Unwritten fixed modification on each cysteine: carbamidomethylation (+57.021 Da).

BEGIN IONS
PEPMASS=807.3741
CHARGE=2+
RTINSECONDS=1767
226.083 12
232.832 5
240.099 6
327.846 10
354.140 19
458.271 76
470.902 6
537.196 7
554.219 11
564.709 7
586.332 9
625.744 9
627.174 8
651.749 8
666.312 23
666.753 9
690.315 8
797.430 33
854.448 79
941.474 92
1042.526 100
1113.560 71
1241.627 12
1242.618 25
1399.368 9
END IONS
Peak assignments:
y4 458.271
y5 +Q 586.332
y7 +PN 797.430
y8 +G 854.448
y9 +S 941.474
y10 +T 1042.526
y11 +A 1113.560
y12 +Q(deam) 1242.618
b2-H2O 226.083
b3-H2O 354.140
b5-H2O 554.219
Top candidate: ENQQ(deam)ATSGPNQPSVR, 90%; or ENQQATSGPNQPSVR at M+1, 5%
Molecular formula: C64H104N22O27 | Theoretical neutral mass: 1612.7441 Da | Organism: Homo sapiens | Precursor neutral mass: 1612.734 Da | Order not shown by the fragments: E1-Q3, P9-N10, P12-R15

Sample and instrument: Organism(s): Homo sapiens. Experimental condition: run type: fraction series; material: cell lysate tryptic digest; method: 2D SCX-RP UHPLC-MS/MS, long gradients; fraction: SCX 20 mM salt step. Digestion protease: trypsin. The data were collected using HCD fragmentation.